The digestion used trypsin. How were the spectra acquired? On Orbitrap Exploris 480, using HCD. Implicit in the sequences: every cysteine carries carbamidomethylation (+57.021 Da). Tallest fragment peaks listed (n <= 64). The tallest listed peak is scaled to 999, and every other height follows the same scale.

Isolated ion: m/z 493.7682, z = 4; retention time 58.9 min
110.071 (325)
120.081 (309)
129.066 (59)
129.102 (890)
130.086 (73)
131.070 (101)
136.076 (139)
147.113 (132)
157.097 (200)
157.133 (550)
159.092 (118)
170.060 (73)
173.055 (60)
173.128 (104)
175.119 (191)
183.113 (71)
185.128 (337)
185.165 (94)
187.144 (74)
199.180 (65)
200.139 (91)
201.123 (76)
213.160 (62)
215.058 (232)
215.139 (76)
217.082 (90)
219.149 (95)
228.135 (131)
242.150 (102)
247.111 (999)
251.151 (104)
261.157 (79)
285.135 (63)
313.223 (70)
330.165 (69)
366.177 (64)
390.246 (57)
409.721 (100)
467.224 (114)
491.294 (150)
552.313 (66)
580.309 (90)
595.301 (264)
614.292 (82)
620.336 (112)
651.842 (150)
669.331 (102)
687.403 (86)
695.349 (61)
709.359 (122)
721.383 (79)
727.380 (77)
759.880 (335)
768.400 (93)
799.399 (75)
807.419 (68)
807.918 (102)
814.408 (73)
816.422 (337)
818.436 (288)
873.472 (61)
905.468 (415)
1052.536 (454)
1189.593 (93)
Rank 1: LAGVLTDLHFSPTETSKR
Assignment confidence: firm, 99%
Competing matches: -
Theoretical neutral mass: 1971.0425 Da
Precursor error: +0.6 ppm
Matched intensity: 67%
Order not fixed by the main ion series: L1-A2, S16-K17
Matched peaks: 175.12: y1; 390.25: y3; 491.29: y4; 620.34: y5; 721.38: y6; 818.44: y7; 409.72: y7++; 905.47: y8; 1052.54: y9; 1189.59: y10; 595.30: y10++; 651.84: y11++; 709.36: y12++; 759.88: y13++; 816.42: y14++; 185.13: b2; 242.15: b3; 807.42: y14-H2O++; 157.13: a2; 129.07: internal-AG; 129.10: internal-GV-CO; 157.10: internal-GV; 185.17: internal-VL-CO; 187.14: internal-LT-CO; 213.16: internal-VL; 215.14: internal-LT; 217.08: internal-TD; 228.14: internal-AGV; 251.15: internal-LH; 285.14: internal-HF; 330.17: internal-LTD; 366.18: internal-DLH; 467.22: internal-TDLH; 110.07: H immonium; 120.08: F immonium; 807.92: y14-H2O++ iso1